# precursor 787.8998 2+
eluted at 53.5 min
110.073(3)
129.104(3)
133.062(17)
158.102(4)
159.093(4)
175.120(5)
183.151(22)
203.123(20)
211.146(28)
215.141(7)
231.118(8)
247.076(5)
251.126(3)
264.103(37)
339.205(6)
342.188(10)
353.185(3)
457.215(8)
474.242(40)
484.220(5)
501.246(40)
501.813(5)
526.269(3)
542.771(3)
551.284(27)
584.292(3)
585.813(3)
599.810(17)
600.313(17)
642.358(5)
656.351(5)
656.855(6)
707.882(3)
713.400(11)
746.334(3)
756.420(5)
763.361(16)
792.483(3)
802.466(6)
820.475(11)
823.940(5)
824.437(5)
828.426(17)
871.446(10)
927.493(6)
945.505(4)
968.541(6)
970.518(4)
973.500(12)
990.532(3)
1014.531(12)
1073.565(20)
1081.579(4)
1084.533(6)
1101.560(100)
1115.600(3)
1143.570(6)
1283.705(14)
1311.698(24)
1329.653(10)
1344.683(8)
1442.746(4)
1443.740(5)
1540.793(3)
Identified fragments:
ion	m/z
y1 +N	133.062
y2 +M	264.103
y4 +PL	474.242
y8	968.541
y11 +DNF	1344.683
b2 +MV	231.118
b6	763.361
b8 +PL	973.500
b9 +Q	1101.560
b9^2+	551.284
b10^2+ +P	599.810
b11 +L	1311.698
b11^2+	656.351
b12 +M	1442.746
y2-NH3	247.076
y4-NH3	457.215
b6-NH3	746.334
b9-NH3	1084.533
b9-NH3^2+	542.771
a2	203.123
a8	945.505
a9	1073.565
a11	1283.705
internal PL-CO	183.151
internal PL	211.146
internal PLQ	339.205
internal PLM	342.188
b10^2+ 13C	600.313
b11^2+ 13C	656.855
b12 13C	1443.740
Best candidate: MVDNFRPLQPLMN - firm, 99%
PTMs: none
Share of listed intensity explained: 69%
Cleavages seen: 8 of 12
From protein: Carbonic anhydrase 5B, mitochondrial (CA5B, Q9Y2D0)
Residues: 277-289
Observed mass: 1573.785 Da

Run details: Derived from Homo sapiens. Peptide fragmentation: HCD.